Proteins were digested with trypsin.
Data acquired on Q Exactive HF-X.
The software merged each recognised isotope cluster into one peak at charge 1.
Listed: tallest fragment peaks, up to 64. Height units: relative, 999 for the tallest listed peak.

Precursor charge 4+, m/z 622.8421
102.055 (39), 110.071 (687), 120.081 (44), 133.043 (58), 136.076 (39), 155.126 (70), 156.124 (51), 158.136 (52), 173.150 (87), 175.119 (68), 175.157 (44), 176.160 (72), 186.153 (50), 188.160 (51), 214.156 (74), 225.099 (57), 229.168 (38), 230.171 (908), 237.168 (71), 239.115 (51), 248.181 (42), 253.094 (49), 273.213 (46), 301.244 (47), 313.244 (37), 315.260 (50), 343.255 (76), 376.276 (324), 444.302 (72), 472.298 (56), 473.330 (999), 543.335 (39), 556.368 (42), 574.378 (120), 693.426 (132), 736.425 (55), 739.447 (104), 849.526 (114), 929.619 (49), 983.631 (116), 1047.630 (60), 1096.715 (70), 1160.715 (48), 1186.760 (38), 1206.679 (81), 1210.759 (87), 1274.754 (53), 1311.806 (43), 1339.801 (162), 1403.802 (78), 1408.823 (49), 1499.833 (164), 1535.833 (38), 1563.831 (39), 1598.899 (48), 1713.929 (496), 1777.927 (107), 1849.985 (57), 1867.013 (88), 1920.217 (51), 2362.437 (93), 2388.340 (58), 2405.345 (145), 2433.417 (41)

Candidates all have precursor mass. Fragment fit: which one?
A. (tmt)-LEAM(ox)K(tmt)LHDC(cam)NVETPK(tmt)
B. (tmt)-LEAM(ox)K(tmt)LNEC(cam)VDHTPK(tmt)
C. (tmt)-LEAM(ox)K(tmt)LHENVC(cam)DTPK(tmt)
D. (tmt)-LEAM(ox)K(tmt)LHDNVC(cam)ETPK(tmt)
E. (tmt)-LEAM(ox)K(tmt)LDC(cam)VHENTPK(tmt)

Answer B: (tmt)-LEAM(ox)K(tmt)LNEC(cam)VDHTPK(tmt).

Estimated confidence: confident
Matched peaks: immonium E (102.055), immonium H (110.071), immonium C(cam) (133.043), int(DH-CO) (225.099), tag ion (230.171), y2^2 (237.168), int(HT) (239.115), int(DH) (253.094), a1 (315.260), b1 (343.255), y1 (376.276), a2 (444.302), b2 (472.298), y2 (473.330), b3 (543.335), y3-H2O (556.368), y3 (574.378), y4-H2O (693.426), b5-CH4SO (983.631), b5 (1047.630), b6-CH4SO (1096.715), b6 (1160.715), b7-CH4SO (1210.759), b7 (1274.754), b8-CH4SO (1339.801), b8 (1403.802), b9-CH4SO (1499.833), a9 (1535.833), b9 (1563.831), b10-CH4SO (1598.899), b11-CH4SO (1713.929), b11 (1777.927)